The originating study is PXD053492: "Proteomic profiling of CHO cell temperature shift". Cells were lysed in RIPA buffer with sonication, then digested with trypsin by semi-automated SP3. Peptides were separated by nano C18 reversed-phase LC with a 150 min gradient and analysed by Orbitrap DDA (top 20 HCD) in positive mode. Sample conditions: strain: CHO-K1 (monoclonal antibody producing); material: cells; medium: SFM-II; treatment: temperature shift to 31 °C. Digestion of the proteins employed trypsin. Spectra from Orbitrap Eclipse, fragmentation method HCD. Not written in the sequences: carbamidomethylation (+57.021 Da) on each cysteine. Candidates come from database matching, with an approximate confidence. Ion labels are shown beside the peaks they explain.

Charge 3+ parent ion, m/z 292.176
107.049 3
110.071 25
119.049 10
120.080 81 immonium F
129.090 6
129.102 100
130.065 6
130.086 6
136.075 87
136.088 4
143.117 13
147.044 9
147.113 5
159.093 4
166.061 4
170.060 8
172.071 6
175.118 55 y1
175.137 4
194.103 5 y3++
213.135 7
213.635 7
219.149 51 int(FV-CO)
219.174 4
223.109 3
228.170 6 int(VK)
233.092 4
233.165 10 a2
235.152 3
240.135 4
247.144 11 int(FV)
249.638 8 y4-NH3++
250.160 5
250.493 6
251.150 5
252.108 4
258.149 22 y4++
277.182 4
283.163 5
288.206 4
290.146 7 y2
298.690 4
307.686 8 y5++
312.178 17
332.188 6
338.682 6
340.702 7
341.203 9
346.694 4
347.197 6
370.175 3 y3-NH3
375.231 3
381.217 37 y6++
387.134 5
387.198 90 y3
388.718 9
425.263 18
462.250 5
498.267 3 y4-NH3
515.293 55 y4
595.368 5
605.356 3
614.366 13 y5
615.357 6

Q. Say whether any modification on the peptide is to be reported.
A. Nope.

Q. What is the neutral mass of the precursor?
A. (m/z − 1.00728) × 3 = 873.506 Da.

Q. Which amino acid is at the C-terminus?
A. R = arginine.

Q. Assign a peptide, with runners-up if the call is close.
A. IFVKPDR
Confidence: 99%

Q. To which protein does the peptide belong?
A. Large ribosomal subunit protein uL11m (Mrpl11, G3I2H2), residues 70 to 76.

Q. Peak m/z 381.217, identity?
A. You are looking at y6++ at m/z 381.217, which corresponds to the last 6 residues (FVKPDR), charge 2+.